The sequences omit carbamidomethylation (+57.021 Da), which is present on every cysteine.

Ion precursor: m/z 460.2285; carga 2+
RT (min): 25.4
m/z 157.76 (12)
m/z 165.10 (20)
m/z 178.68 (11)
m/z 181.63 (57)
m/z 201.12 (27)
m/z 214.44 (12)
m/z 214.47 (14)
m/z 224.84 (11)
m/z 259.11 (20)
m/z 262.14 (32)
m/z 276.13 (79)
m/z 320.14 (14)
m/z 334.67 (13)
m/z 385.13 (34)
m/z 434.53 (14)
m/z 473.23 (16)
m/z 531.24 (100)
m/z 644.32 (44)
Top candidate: FQIPGDDK - fair
Fragment annotation:
m/z 157.76 (12) (?)
m/z 165.10 (20) (?)
m/z 178.68 (11) (?)
m/z 181.63 (57) (?)
m/z 201.12 (27) (?)
m/z 214.44 (12) (?)
m/z 214.47 (14) (?)
m/z 224.84 (11) (?)
m/z 259.11 (20) (b2-NH3)
m/z 262.14 (32) (y2)
m/z 276.13 (79) (b2)
m/z 320.14 (14) (?)
m/z 334.67 (13) (?)
m/z 385.13 (34) (internal-PGDD)
m/z 434.53 (14) (?)
m/z 473.23 (16) (?)
m/z 531.24 (100) (y5)
m/z 644.32 (44) (y6)

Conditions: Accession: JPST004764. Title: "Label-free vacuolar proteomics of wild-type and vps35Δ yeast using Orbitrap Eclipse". The sample was obtained from Saccharomyces cerevisiae. Experimental condition: strain: BY4741; material: isolated vacuoles; genotype: wild type; time: stationary phase. The protein sample was treated with trypsin for digestion. Fragmentation by HCD; spectra measured on Orbitrap Eclipse.